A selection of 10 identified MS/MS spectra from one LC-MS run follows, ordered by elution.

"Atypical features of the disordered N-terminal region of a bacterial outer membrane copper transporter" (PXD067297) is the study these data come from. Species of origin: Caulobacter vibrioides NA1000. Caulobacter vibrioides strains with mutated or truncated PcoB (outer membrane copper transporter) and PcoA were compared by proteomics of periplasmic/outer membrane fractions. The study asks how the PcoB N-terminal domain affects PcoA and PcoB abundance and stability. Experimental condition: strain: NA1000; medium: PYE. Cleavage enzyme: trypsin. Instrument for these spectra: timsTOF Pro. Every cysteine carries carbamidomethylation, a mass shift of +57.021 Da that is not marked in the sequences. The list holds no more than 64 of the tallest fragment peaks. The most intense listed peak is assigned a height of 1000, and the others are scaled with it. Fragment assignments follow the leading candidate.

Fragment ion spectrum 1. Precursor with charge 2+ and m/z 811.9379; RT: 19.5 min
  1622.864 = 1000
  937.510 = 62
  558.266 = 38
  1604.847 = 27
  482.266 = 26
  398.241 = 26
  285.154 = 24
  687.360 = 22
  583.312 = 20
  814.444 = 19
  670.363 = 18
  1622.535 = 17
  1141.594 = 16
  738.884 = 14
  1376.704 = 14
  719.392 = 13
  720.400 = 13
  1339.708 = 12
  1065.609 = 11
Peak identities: b(3) 285.154, b(4) 398.241, y(4) 482.266, b(5) 558.266, y(5) 583.312, y(13)^2 719.392, b(14)^2 738.884, y(9) 937.510, y(10) 1065.609, b(11) 1141.594, precursor 1622.864
Likeliest peptide: GQVLCKPGSITPHTK
Confidence: very strong, 99%
Modifications: only the fixed ones
Formula: C70H119N21O21S
Precursor neutral mass: 1621.861 Da

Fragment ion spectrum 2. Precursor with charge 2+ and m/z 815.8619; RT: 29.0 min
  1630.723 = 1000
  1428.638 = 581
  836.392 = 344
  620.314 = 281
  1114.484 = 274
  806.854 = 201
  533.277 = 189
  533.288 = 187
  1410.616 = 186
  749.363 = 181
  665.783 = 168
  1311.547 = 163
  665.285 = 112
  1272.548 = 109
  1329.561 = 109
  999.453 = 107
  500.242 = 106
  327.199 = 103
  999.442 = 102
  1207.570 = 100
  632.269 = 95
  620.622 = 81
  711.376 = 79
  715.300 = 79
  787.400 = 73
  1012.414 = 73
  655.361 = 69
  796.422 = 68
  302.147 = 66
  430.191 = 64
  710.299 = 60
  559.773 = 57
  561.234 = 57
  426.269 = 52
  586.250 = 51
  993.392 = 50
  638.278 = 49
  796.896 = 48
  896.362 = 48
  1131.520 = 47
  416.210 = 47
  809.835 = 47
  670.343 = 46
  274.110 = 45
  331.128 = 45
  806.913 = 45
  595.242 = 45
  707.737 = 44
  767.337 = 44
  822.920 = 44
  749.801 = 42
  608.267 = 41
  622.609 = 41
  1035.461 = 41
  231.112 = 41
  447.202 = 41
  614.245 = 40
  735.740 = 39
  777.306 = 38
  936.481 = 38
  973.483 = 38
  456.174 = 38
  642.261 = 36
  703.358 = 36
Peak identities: y(4) 533.288, y(10)^2 608.267, y(5) 620.314, b(7) 632.269, y(12)^2 665.285, y(12)^2 iso1 665.783, y(6) 749.363, precursor-H2O^2 806.854, y(7) 836.392, b(10)-H2O 993.392, y(8) 999.453, y(9) 1114.484, y(11) 1272.548, y(12)-H2O 1311.547, y(12) 1329.561, y(13)-H2O 1410.616, y(13) 1428.638, precursor 1630.723
Likeliest peptide: AMVGGTDYSESPFNR
Confidence: very strong, 99%
Modifications: none
Formula: C69H103N19O25S
Precursor neutral mass: 1629.709 Da

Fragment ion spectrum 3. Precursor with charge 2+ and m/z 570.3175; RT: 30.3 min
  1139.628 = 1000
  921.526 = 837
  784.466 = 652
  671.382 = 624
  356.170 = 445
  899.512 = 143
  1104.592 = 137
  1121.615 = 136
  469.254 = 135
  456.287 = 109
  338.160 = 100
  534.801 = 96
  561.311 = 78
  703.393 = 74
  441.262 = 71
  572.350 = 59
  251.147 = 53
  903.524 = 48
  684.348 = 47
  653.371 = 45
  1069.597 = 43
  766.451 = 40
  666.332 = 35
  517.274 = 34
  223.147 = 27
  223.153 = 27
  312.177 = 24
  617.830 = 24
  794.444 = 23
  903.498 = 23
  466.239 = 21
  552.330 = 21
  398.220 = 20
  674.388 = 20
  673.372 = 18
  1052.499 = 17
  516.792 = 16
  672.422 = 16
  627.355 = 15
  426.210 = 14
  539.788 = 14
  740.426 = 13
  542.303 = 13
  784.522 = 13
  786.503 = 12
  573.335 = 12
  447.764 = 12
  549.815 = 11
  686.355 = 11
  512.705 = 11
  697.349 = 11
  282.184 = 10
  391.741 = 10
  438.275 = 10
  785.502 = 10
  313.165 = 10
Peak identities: b(3)-H2O 338.160, b(3) 356.170, FHL internal 398.220, a(4) 441.262, y(4) 456.287, HLTN internal 466.239, b(4) 469.254, y(9)^2 534.801, precursor-H2O^2 561.311, y(6)-H2O 653.371, b(6)-H2O 666.332, y(6) 671.382, b(6) 684.348, y(7)-H2O 766.451, y(7) 784.466, y(8)-H2O 903.524, y(8) 921.526, precursor 1139.628
Likeliest peptide: AFHLTNPIAR
Confidence: very strong, 99%
Modifications: none
Formula: C52H82N16O13
Precursor neutral mass: 1138.620 Da

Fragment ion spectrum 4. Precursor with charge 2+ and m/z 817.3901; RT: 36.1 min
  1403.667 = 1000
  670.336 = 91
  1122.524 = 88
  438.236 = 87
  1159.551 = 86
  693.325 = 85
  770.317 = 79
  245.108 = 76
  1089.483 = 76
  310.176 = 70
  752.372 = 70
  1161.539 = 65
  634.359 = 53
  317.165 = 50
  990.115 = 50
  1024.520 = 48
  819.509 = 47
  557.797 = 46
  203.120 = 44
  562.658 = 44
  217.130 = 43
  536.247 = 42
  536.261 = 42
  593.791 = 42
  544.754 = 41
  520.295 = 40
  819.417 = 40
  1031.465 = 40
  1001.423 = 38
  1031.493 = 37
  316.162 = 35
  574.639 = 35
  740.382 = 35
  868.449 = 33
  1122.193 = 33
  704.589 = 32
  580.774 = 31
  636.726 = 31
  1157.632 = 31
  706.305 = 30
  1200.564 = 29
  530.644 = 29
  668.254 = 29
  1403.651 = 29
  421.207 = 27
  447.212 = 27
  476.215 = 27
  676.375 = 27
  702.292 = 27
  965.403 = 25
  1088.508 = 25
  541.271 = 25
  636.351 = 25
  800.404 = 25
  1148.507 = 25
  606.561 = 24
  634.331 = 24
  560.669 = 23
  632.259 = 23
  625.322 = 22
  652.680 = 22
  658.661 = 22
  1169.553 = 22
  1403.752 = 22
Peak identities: a(2) 203.120, y(2) 310.176, y(3)-NH3 421.207, y(3) 438.236, y(9)-NH3^2 536.247, y(9)^2 544.754, y(5) 634.359, y(12)-H2O^2 693.325, y(8) 1031.493, y(9) 1088.508, y(10) 1159.551, y(12) 1403.667
Likeliest peptide: MVPFAGYSM(ox)PVQYK
Confidence: very strong, 99%
Modifications: oxidation on M9
Formula: C76H112N16O20S2
Precursor neutral mass: 1632.766 Da

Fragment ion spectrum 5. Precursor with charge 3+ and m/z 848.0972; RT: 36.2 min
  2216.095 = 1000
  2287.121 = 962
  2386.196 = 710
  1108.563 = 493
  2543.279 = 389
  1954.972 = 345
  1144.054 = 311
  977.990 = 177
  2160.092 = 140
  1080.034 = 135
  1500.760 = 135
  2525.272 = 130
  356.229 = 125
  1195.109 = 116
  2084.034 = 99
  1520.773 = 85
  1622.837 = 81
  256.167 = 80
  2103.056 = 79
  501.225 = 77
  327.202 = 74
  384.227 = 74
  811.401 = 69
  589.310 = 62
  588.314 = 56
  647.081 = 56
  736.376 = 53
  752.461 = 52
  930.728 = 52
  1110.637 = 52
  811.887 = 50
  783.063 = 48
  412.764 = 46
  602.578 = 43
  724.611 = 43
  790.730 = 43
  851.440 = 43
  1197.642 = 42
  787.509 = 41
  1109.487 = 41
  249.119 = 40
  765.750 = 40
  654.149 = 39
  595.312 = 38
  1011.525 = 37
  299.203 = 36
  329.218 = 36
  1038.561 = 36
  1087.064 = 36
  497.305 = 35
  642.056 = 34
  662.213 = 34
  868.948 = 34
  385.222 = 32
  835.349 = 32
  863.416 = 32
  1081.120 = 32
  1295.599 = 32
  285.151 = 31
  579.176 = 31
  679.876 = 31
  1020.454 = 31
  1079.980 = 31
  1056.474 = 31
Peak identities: b(3) 256.167, b(4) 327.202, y(4)-H2O 356.229, b(5) 384.227, b(7) 588.314, y(15)^2 811.401, y(8)-H2O 863.416, y(18)^2 977.990, y(20)^2 1080.034, y(21)^2 1108.563, y(22)^2 1144.054, y(12) 1295.599, y(14) 1520.773, y(18) 1954.972, y(19)-H2O 2084.034, y(21) 2216.095, y(22) 2287.121, y(23) 2386.196
Likeliest peptide: GVVAGGFYGITPKPETSQSYEGGLK
Confidence: strong, 90%
Modifications: none
Formula: C115H176N28O37
Precursor neutral mass: 2541.270 Da

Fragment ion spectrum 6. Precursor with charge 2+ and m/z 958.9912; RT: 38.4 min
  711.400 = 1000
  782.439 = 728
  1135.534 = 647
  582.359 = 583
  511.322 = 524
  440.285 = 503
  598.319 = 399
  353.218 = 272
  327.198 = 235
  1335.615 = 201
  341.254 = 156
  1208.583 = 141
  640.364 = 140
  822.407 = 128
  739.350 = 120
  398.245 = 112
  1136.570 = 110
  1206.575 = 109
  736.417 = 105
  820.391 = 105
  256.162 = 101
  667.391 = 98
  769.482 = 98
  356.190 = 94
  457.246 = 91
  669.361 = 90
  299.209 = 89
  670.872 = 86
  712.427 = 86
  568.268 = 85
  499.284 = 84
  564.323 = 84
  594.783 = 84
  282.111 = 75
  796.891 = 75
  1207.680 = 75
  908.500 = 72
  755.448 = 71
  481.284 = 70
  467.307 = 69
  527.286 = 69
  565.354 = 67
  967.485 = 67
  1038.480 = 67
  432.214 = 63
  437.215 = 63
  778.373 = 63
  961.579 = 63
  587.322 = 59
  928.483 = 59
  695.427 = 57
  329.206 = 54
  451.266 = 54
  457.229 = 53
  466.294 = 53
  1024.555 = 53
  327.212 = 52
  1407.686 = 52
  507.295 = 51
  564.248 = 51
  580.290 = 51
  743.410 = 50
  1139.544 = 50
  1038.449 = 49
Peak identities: b(3) 256.162, a(4) 299.209, b(4) 327.198, y(3) 432.214, b(5) 440.285, b(6) 511.322, y(10)^2 568.268, b(7) 582.359, y(11)-H2O^2 594.783, b(8) 711.400, y(14)^2 739.350, b(9) 782.439, y(7) 822.407, y(9) 1038.480, y(10) 1135.534, y(11) 1206.575, y(12) 1335.615
Likeliest peptide: AALALAAEAPSETAAFEQR
Confidence: very strong, 99%
Modifications: none
Formula: C83H133N23O29
Precursor neutral mass: 1915.968 Da

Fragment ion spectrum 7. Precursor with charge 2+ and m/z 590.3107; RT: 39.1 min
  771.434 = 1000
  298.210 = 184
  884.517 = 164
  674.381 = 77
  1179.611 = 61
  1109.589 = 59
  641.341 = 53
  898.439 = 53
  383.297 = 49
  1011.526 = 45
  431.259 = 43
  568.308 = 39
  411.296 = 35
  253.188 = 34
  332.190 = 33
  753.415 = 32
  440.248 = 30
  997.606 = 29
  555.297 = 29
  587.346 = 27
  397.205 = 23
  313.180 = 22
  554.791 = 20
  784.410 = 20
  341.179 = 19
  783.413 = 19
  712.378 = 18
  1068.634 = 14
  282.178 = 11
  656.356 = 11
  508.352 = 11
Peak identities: b(3) 282.178, b(4) 397.205, y(10)^2 554.791, y(5) 641.341, y(6) 712.378, y(7) 783.413, y(8) 898.439, y(9) 1011.526, precursor 1179.611
Likeliest peptide: APLDAAYVFGR
Confidence: strong, 90%
Modifications: none
Formula: C55H82N14O15
Precursor neutral mass: 1178.607 Da

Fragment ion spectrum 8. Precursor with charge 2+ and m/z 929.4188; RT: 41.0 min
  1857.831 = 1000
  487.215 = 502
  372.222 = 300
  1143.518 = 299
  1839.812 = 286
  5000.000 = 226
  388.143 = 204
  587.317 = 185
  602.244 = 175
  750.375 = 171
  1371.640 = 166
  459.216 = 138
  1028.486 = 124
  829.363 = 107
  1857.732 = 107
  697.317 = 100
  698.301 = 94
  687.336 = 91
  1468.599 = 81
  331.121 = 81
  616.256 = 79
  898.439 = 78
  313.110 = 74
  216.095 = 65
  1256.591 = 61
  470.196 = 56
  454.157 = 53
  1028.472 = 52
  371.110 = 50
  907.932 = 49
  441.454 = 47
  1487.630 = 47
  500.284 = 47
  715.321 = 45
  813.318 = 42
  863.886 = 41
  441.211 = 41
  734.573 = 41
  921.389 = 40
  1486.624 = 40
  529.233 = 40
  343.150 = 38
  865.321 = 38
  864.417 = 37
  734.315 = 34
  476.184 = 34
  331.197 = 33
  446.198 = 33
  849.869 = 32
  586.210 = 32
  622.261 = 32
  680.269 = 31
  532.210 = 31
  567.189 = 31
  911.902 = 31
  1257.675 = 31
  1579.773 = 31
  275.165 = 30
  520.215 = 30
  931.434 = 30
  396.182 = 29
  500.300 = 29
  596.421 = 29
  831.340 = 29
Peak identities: b(2) 216.095, b(3)-H2O 313.110, b(3) 331.121, y(3) 372.222, b(4) 388.143, SQPQ internal 441.211, a(5) 459.216, b(5)-NH3 470.196, b(5) 487.215, y(4) 500.284, y(5) 587.317, b(6) 602.244, b(7)-H2O 697.317, b(7)-NH3 698.301, b(7) 715.321, y(6) 750.375, b(8)-NH3 813.318, y(15)-NH3^2 863.886, y(8) 1028.486, y(9) 1143.518, y(10) 1256.591, y(11) 1371.640, b(13)-H2O 1468.599, b(13) 1486.624, b(13) iso1 1487.630, precursor 1857.831
Likeliest peptide: NTDGVDLDMFYSQPQK
Confidence: very strong, 99%
Modifications: none
Formula: C80H120N20O29S
Precursor neutral mass: 1856.823 Da

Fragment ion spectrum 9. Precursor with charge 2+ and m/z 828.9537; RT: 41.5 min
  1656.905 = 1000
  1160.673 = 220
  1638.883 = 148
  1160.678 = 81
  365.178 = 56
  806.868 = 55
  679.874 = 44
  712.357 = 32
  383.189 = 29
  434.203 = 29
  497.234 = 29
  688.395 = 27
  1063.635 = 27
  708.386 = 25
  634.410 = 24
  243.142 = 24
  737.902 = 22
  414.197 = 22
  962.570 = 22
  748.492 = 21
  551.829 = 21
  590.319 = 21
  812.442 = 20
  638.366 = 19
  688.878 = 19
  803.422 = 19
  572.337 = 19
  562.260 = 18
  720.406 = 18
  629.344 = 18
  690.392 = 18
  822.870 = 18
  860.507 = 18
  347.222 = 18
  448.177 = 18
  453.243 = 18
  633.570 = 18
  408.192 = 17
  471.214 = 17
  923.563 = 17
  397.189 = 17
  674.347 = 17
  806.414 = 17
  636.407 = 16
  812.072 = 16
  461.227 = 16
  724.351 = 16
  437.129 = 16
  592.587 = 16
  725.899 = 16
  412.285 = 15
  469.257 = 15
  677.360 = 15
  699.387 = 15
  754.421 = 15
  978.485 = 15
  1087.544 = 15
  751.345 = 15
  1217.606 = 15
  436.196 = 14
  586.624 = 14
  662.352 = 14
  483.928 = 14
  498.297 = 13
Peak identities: b(4)-H2O 365.178, b(4) 383.189, b(5) 497.234, y(10)-NH3^2 572.337, y(11)-NH3^2 629.344, y(5) 634.410, y(12)-NH3^2 679.874, y(12)^2 688.395, y(8) 962.570, y(9) 1063.635, y(10) 1160.678, precursor 1656.905
Likeliest peptide: (pyro)-QAVTNPTNTLFAIKR
Confidence: strong, 90%
Modifications: cyclisation to pyroglutamate on the N-terminus
Formula: C74H121N21O22
Precursor neutral mass: 1655.893 Da

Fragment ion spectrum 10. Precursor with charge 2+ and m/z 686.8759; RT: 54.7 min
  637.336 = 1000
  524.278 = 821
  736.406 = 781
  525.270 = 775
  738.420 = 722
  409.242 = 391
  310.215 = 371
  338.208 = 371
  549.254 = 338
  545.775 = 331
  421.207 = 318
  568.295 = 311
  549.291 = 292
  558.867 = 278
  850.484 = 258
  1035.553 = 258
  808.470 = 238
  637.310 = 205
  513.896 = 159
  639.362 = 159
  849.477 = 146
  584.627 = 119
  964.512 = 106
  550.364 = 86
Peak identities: a(3) 310.215, b(3) 338.208, b(4) 409.242, y(3)-NH3 421.207, b(5) 524.278, y(5) 637.336, y(6) 736.406, y(7) 849.477, y(8) 964.512, y(9) 1035.553
Likeliest peptide: (pyro)-QLIADLVAQQYK
Confidence: strong, 90%
Modifications: cyclisation to pyroglutamate on the N-terminus
Formula: C63H101N15O19
Precursor neutral mass: 1371.737 Da